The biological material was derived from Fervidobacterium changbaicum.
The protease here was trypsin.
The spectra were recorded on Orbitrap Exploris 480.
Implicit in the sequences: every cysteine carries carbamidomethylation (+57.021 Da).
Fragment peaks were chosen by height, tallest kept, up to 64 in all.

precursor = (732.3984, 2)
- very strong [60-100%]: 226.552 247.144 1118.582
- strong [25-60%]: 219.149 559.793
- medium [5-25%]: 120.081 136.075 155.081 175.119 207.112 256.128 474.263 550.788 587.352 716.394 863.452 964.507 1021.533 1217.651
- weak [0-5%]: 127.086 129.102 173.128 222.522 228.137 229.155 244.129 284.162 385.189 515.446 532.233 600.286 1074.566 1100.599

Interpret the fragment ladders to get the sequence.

The precursor, m/z 732.3984 with charge state 2+, has neutral mass 1462.782 Da.

y-ion series, C-terminus onward, starting at 19.018 (water plus a proton):
y1 175.119: +156.101 = R
y? 474.263: +299.144 = a gap that could be L/I + W
y? 587.352: +113.089 = L/I
y? 716.394: +129.042 = E
y? 863.452: +147.058 = F
y? 964.507: +101.055 = T
y? 1021.533: +57.026 = G
y? 1118.582: +97.049 = P
y? 1217.651: +99.069 = V
Interval from the last y ion to the full peptide (MH+): 246.14 = a gap that could be F + V

These singly charged ions give only part of the sequence: <246.14>VPGTFEL<299.144>R. L stands for leucine or isoleucine, which have the same mass.

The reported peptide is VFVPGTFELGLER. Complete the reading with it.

246.14 Da is VF, whose residues add up to 246.137.
299.144 Da is GLE, whose residues add up to 299.148.
The whole peptide comes to 1462.782 Da, against 1462.782 measured.

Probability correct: 99%
Assignments:
immonium F: 120.081
internal-PG-CO: 127.086
internal-PG: 155.081
y(1): 175.119
a(2): 219.149
b(2): 247.144
internal-PGT: 256.128
y(4): 474.263
y(10)-H2O^2: 550.788
y(10)^2: 559.793
y(5): 587.352
y(6): 716.394
y(7): 863.452
y(8): 964.507
y(9): 1021.533
y(10): 1118.582
y(11): 1217.651